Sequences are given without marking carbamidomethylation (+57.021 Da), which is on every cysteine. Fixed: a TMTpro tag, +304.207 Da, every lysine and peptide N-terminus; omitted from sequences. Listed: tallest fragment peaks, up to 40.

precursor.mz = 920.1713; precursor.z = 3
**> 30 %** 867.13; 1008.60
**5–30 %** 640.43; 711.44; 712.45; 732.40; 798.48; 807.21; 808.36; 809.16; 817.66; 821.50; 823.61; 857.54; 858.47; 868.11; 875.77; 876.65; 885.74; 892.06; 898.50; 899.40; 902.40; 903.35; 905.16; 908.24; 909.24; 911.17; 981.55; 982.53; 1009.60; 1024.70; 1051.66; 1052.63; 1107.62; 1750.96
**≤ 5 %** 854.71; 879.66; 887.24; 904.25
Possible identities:
* FLFPELPEEGSTVPLSAPLPTGR (probable, 90%)
Calculated monoisotopic mass: 2757.4914 Da | Explained intensity: 58% | Backbone bonds with an ion: 8 of 22 | From protein: Alsin (Als2, P0C5Y8) | Stretches of unproven order: F1-F3, P4-E5, P7-T12, P14-L15, P18-R23
Fragment annotation: 867.13 b13-H2O(2+); 1008.60 y10; 1051.66 b6; 1009.60 y10 13C; 640.43 y6; 911.17 y18(2+); 817.66 b12-H2O(2+); 712.45 b3; 711.44 y7; 798.48 y8; 1107.62 y11; 1750.96 b13; 1052.63 b6 13C; 854.71 y17(2+)

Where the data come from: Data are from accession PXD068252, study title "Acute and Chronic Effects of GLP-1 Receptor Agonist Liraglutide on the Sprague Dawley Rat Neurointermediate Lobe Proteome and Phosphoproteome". The sample comes from Rattus norvegicus. Conditions of this sample: material: neurointermediate lobe of pituitary; strain: Sprague Dawley; fraction: 12. Enzymatic digestion was performed using trypsin. Mass spectrometer: Orbitrap Fusion Lumos. Fragmentation method: CID. Low-resolution MS/MS; allow 0.5 m/z on fragment masses.